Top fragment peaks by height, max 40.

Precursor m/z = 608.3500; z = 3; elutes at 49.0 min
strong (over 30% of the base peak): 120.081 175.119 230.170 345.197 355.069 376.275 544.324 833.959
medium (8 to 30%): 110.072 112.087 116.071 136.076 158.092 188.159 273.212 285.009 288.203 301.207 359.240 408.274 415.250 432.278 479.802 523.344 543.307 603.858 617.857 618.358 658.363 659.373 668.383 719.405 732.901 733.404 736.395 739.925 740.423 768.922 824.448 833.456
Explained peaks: 112.087 imm. R-NH3 | 120.081 imm. F | 158.092 y1-NH3 | 175.119 y1 | 230.170 tag ion | 288.203 y2 | 345.197 b1 | 359.240 y3 | 408.274 b3++ | 479.802 b4++ | 544.324 b5++ | 617.857 b6++ | 618.358 b6++ 13C | 659.373 b7-H2O++ | 668.383 b7++ | 732.901 b8++ | 733.404 b8++ 13C | 736.395 y6 | 739.925 y10++
Candidate peptides: {"[+229.1629]-DLK[+229.1629]E[+14.0157]EFTEALR": "fairly confident, 85%", "[+229.1629]-DLK[+229.1629]EE[+14.0157]FTEALR": "doubtful, 5%"}
Too few site-determining ions to place the modification firmly.
Mods: a TMT 6/10/11-plex tag on the N-terminus, a TMT 6/10/11-plex tag on K3 and methylation on E4 | Chemical formula: C76[13C]8H137N17[15N]2O25 | Theoretical neutral mass: 1822.0242 Da | Explained intensity: 60% | From protein: Tripeptidyl-peptidase 2 (Tpp2, Q64514) | Location: 1029-1039 | Species: Mus musculus | Measured neutral mass: 1822.028 Da

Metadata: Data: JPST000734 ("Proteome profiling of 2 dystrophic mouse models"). Material from Mus musculus was analysed. The sample: strain: C57BL/6 background; material: tibialis anterior muscle; health: mixed: healthy and Duchenne muscular dystrophy models; multiplexed genotypes: wild type, mdx, mdx52 (3 mice each); fraction: IEF fraction 57. The proteins were cleaved with trypsin. Mass spectrometer Q Exactive, fragmentation HCD.